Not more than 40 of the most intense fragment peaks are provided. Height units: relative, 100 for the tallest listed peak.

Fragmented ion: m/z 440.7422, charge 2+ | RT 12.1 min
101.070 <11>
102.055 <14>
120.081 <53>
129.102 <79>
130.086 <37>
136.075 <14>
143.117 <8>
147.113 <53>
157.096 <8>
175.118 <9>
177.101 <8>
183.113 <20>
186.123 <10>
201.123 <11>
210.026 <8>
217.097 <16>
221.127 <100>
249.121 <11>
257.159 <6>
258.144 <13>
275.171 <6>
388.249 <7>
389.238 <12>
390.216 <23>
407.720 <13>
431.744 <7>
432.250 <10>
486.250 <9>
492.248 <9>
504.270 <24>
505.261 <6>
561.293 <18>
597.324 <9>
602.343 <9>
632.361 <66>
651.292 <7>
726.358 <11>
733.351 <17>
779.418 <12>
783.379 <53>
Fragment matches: y1 (147.11), y3 (389.24), y4 (504.27), y5 (632.36), y6 (779.42), y6²⁺ (390.22), b2 (249.12), b4 (492.25), y1-H2O (129.10), y1-NH3 (130.09), y2-H2O (258.14), y4-H2O (486.25), a2 (221.13), prec-H2O²⁺ (431.74), imm(E) (102.06), imm(F) (120.08)
Top candidate: TFKDLEK [0.99]
Molecular formula: C40H65N9O13
Precursor mass error: -0.4 ppm
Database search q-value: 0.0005
Species: Bacillus subtilis
Precursor neutral mass: 879.470 Da

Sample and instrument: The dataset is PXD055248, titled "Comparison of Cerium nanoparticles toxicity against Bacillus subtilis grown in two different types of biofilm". Taxon: Bacillus subtilis. The sample: strain: NCIB3610. Peptides were generated by digestion with trypsin. Note that the instrument was Q Exactive.